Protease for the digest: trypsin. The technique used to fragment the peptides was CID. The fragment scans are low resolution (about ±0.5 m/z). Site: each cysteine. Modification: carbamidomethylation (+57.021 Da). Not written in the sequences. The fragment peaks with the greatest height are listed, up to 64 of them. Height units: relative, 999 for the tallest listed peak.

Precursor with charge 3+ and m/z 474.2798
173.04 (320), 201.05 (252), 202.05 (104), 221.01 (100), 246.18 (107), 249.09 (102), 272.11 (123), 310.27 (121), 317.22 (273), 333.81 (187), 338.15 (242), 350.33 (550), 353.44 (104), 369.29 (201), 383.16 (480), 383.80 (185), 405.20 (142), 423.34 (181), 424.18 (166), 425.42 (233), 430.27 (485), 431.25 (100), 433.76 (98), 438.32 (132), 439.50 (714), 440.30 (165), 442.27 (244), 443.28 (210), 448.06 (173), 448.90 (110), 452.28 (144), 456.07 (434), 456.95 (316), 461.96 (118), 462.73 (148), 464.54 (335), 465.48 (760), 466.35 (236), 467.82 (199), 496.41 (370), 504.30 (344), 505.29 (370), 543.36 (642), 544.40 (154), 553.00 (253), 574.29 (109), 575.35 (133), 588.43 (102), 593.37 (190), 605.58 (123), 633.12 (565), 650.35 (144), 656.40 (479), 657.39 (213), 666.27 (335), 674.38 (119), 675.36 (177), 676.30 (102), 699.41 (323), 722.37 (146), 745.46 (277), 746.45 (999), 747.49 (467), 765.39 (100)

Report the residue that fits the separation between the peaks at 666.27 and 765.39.
The distance between the peaks is 99.12, which fits the residue mass of valine (V), 99.07.

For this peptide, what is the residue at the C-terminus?
Arginine, i.e. R.

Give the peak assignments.
246.18 is y2 +AR, 317.22 is y3 +A, 430.27 is y4 +L, 543.36 is y5 +L, 656.40 is y6 +L, 575.35 is y10^2, 633.12 is y11^2 +D, 272.11 is b3 +GVD, 666.27 is b6 +KEH, 333.81 is b6^2, 765.39 is b7 +V, 383.16 is b7^2, 496.41 is b9^2 +LL, 553.00 is b10^2 +L, 588.43 is b11^2 +A, 431.25 is y4 iso1, 544.40 is y5 iso1, 657.39 is y6 iso1

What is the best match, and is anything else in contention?
GVDKEHVLLLAAR (99%)

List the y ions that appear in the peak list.
y2, y3, y4, y5, y6, y10 and y11.